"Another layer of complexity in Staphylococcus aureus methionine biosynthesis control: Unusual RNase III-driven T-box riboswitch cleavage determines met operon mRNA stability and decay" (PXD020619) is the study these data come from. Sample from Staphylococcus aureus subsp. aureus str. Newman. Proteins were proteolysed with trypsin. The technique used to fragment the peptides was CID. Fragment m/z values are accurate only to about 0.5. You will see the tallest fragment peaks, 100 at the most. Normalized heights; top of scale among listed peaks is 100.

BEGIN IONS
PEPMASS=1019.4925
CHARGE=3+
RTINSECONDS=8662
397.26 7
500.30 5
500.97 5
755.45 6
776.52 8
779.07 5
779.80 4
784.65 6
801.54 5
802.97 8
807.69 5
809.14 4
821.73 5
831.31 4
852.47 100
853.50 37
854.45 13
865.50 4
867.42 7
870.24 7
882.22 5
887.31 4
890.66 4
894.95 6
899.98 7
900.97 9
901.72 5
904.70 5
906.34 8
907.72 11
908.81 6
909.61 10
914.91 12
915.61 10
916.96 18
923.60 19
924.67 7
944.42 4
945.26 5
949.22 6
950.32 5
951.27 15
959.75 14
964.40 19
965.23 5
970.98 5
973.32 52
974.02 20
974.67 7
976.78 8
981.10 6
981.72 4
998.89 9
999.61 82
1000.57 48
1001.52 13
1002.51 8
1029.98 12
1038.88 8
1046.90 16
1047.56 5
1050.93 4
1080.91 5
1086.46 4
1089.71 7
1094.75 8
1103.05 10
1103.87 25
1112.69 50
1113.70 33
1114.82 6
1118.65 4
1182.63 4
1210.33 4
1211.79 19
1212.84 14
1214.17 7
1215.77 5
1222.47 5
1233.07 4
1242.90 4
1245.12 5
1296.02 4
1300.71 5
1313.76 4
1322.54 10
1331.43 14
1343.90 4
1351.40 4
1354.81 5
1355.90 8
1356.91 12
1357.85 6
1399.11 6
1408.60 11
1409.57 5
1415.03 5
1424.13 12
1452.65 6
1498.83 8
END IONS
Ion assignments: {"y4": 397.26, "y7": 755.45, "y8": 852.47, "y9": 999.61, "y10": 1112.69, "y11": 1211.79, "y13": 1498.83, "y14++": 807.69, "b9": 1118.65, "b15++": 923.60, "b16++": 973.32, "b18++": 1103.05, "y8 isotope": 853.50, "y9 isotope": 1000.57, "y10 isotope": 1113.70, "y11 isotope": 1212.84}
Top candidate: IEESDMYLHPDLDTWVIFPWTAGQGK[Label:13C(6)15N(2)]
Confidence: 90%
Competing matches: none in contention
Chemical formula: C135[13C]6H202N30[15N]2O42S
Calculated mass: 3055.4517 Da
Mass error: +1.3 ppm
Backbone bonds with an ion: 9 of 25
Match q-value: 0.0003
Measured neutral mass: 3055.456 Da
Order not shown by the fragments: I1-H9, P10-L12, T14-W15, W20-A22, G23-K26